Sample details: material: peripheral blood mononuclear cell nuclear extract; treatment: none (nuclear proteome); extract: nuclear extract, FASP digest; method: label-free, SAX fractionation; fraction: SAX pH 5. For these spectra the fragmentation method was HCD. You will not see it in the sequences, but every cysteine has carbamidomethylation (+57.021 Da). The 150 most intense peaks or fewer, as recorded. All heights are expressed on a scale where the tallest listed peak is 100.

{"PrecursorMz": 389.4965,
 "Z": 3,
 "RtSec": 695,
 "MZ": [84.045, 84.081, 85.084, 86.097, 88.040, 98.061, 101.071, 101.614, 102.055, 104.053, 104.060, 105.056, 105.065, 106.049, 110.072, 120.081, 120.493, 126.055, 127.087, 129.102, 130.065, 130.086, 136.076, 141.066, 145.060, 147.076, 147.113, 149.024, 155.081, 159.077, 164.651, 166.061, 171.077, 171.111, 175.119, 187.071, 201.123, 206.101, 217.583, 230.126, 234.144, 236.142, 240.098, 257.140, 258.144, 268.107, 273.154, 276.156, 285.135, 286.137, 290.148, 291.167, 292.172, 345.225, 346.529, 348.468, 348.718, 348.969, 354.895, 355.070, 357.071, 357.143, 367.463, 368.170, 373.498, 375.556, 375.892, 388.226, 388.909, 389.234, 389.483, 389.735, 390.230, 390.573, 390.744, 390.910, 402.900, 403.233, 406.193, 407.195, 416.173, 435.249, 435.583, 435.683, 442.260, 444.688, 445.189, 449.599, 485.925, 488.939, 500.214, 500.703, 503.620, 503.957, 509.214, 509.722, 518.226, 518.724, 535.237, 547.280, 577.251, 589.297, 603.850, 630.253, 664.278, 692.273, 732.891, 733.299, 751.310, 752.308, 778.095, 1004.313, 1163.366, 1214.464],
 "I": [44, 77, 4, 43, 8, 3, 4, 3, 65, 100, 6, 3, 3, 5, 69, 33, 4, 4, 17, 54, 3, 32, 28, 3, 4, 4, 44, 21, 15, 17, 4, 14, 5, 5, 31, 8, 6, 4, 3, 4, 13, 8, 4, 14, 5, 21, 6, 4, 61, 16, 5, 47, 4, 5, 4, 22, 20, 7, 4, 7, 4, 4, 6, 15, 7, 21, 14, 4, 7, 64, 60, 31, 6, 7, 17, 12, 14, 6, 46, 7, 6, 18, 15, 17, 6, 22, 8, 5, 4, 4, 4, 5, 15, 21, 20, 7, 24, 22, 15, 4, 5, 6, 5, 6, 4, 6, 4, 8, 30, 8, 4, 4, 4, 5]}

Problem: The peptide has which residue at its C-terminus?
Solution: Lysine [K].

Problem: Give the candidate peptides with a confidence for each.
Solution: MFHSEEN[+0.9840]GSK
Reliability: 99%

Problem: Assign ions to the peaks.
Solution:
147.11	y1+
234.14	y2+
291.17	y3+
406.19	y4+
535.24	y5+
664.28	y6+
751.31	y7+
444.69	y8++
518.23	y9++
416.17	b3+
129.10	y1-H2O+
130.09	y1-NH3+
273.15	y3-H2O+
733.30	y7-H2O+
435.68	y8-H2O++
509.21	y9-H2O++
84.05	imm(E-H2O)
84.08	imm(K-NH3)
102.06	imm(E)
104.05	imm(M)
110.07	imm(H)
120.08	imm(F)
85.08	imm(K-NH3) isotope
105.06	imm(M) isotope
292.17	y3+ isotope
407.20	y4+ isotope
445.19	y8++ isotope
518.72	y9++ isotope
752.31	y7+ isotope

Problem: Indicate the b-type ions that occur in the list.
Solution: b3.

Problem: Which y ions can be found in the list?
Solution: y1, y2, y3, y4, y5, y6, y7, y8 and y9.

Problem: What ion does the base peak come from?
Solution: m/z 104.053 = imm(M); the immonium ion of methionine.